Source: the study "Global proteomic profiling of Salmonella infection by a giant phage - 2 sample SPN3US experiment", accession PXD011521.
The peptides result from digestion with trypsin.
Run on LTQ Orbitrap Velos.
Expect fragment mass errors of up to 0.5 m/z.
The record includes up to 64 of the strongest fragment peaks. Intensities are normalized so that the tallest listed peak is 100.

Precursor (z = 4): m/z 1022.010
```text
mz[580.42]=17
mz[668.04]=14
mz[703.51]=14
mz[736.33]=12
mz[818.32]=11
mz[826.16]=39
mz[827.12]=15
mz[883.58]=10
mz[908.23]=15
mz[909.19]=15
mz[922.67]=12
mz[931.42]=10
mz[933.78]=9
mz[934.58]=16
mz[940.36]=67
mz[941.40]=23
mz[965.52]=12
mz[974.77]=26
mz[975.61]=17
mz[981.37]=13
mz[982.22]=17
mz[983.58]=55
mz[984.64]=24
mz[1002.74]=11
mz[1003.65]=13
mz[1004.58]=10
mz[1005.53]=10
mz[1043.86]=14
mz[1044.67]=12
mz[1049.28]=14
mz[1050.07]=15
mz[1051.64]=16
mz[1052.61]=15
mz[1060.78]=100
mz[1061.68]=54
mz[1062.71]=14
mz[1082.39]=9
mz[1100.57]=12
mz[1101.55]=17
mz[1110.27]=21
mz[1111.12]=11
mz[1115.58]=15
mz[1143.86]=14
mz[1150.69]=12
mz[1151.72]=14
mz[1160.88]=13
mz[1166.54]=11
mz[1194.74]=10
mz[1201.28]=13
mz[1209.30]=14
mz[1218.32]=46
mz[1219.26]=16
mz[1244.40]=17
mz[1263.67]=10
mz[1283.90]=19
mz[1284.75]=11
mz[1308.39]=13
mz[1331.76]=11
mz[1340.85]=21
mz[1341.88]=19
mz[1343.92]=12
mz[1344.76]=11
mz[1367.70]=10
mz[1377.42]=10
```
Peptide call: HSGQTWSGVPIIAANMDTVGTFEMAQALAGFDILTAVHK - probable, 90%
PTMs: none; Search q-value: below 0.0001; Precursor neutral mass: 4084.011 Da
Ions assigned: 1100.57 -> y10 | 1060.78 -> y20 2+ | 1110.27 -> y21 2+ +V | 1160.88 -> y22 2+ +T | 1218.32 -> y23 2+ +D | 1283.90 -> y24 2+ +M | 1340.85 -> y25 2+ +N | 940.36 -> b9 | 1150.69 -> b11 +PI | 1263.67 -> b12 +I | 668.04 -> b13 2+ +A | 703.51 -> b14 2+ +A | 826.16 -> b16 2+ +NM | 883.58 -> b17 2+ +D | 983.58 -> b19 2+ +TV | 941.40 -> b9 isotope